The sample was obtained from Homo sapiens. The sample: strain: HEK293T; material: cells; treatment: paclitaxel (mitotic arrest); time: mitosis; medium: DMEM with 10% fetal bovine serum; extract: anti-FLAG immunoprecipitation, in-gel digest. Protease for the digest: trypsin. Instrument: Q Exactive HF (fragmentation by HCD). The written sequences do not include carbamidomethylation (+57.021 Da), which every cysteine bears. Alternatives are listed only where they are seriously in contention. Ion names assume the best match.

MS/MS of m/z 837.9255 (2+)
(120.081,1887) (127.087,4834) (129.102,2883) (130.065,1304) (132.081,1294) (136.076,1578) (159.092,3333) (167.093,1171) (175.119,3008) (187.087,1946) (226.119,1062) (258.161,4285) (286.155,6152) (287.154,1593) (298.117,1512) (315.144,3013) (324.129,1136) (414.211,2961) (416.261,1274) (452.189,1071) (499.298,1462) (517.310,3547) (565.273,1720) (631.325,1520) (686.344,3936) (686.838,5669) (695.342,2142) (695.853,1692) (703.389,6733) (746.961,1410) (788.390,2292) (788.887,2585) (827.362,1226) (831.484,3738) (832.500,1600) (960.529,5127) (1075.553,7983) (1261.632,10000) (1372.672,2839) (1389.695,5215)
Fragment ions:
immonium W: 159.09
y1: 175.12
a2: 258.16
b2: 286.16
WQ internal: 315.14
b3: 414.21
y3: 416.26
y4-H2O: 499.30
y4: 517.31
y9++: 631.33
y10-H2O++: 686.34
y10-NH3++: 686.84
y5: 703.39
y11++: 788.39
y11++ isotope: 788.89
y6: 831.48
y7: 960.53
y8: 1075.55
y9: 1261.63
y10-NH3: 1372.67
y10: 1389.70
Peptide: VWQWDEKWTQLR
Confidence: very high
Lower-ranked matches: none
Modifications: none
Elemental formula: C79H111N21O20
Calculated mass: 1673.8314 Da
Mass error: +3.0 ppm
Cleavages seen: 10 of 11
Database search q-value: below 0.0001
Protein match: Transcription elongation factor SPT6 (SUPT6H, Q7KZ85)
Taxon: Homo sapiens
Neutral mass: 1673.836 Da
Order not shown by the fragments: Q10-L11